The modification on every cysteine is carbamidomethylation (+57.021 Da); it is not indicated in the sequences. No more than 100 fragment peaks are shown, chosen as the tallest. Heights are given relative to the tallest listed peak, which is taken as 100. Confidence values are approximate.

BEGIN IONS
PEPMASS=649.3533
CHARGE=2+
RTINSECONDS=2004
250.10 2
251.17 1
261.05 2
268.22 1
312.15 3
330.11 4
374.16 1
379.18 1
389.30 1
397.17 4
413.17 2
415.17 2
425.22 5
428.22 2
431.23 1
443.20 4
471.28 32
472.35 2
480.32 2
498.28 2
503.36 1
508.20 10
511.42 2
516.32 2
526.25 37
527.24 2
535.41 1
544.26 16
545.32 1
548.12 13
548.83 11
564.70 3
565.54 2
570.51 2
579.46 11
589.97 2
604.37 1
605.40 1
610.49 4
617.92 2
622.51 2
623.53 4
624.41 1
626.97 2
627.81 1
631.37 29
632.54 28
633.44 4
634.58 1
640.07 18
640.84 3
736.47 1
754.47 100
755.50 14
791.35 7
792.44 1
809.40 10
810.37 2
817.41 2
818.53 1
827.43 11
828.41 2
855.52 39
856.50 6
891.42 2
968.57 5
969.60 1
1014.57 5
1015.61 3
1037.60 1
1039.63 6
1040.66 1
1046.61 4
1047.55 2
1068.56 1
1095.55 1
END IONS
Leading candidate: EEALTPSVPINK
P(correct): 0.99
Formula: C57H96N14O20
Monoisotopic mass: 1296.6925 Da
Error: -0.4 ppm
Explained intensity: 62%
Bonds covered: 6 of 11
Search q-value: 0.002
Taxon: Homo sapiens
Measured neutral mass: 1296.692 Da
Stretches of unproven order: P6-V8, P9-I10, N11-K12
Fragment ions:
| m/z | ion |
|---|---|
| 261.05 | y2 +NK |
| 471.28 | y4 +PI |
| 754.47 | y7 +PSV |
| 855.52 | y8 +T |
| 428.22 | y8^2+ |
| 968.57 | y9 +L |
| 1039.63 | y10 +A |
| 330.11 | b3 +EEA |
| 443.20 | b4 +L |
| 544.26 | b5 +T |
| 827.43 | b8 +PSV |
| 312.15 | b3-H2O |
| 425.22 | b4-H2O |
| 526.25 | b5-H2O |
| 809.40 | b8-H2O |
| 415.17 | a4 |
| 640.07 | p-H2O^2+ |
| 472.35 | y4 isotope |
| 545.32 | b5 isotope |
| 755.50 | y7 isotope |
| 810.37 | b8-H2O isotope |
| 828.41 | b8 isotope |
| 856.50 | y8 isotope |
| 969.60 | y9 isotope |
| 1040.66 | y10 isotope |

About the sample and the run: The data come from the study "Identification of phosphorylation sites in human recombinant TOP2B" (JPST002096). The material is from Homo sapiens. Experimental condition: strain: HEK293 (protein source); material: recombinant deubiquitinated TOP2B protein, gel band; treatment: ERK2 kinase; method: nano C18 LC-MS/MS, LTQ-Orbitrap Velos Pro, CID top-10. The proteins had been digested by trypsin. Fragmentation was done with CID. The fragment scans are low resolution (about ±0.5 m/z).